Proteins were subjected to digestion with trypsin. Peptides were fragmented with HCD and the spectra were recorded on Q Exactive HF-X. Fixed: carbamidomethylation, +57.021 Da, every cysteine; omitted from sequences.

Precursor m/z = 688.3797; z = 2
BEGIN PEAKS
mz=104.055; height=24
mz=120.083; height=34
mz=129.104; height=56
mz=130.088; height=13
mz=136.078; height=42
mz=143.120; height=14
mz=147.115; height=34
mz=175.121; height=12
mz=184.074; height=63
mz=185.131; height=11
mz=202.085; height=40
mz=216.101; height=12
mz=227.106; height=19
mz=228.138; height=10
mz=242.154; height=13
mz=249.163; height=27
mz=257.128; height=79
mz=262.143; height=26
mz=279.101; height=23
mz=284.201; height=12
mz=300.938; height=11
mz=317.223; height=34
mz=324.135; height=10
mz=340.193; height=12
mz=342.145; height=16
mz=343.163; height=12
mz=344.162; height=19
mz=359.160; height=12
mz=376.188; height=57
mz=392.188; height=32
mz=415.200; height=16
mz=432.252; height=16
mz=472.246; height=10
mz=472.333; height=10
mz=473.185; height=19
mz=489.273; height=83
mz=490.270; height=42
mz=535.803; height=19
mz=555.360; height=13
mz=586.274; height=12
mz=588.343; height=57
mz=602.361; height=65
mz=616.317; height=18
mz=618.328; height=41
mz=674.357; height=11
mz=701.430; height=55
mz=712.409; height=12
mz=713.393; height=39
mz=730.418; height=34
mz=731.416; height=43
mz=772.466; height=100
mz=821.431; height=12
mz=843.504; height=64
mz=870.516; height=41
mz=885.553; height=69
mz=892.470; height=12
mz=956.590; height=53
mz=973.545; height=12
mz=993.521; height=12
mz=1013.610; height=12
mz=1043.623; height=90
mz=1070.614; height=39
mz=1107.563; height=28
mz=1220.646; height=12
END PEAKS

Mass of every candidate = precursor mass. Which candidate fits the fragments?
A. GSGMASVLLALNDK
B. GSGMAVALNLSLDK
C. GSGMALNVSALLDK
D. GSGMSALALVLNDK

The answer is D. Count the b and y ions that match: 7 for A, 4 for B, 4 for C and 11 for D.

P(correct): 0.99
Fragment matches:
ion	m/z
y1	147.115
y2	262.143
y3	376.188
y4	489.273
y5	588.343
y6	701.430
y7	772.466
y8	885.553
y9	956.590
y10	1043.623
b3	202.085
y1-H2O	129.104
y1-NH3	130.088
y3-NH3	359.160
y4-NH3	472.246
b3-H2O	184.074
b6-H2O	473.185
b7-H2O	586.274
internal AL	185.131
internal LN	228.138
internal ALV	284.201
internal LND	343.163
immonium M	104.055
Likely also present: YLKGPDFATGGILQGLDGIK (3+, m/z 688.39): y3 317.223, y4 432.252, y6 602.361, b6 674.357, y7 730.418, b7 821.431, y8 843.504, b8 892.470, b9 993.521, y10 1013.610, b11 1107.563, b12 1220.646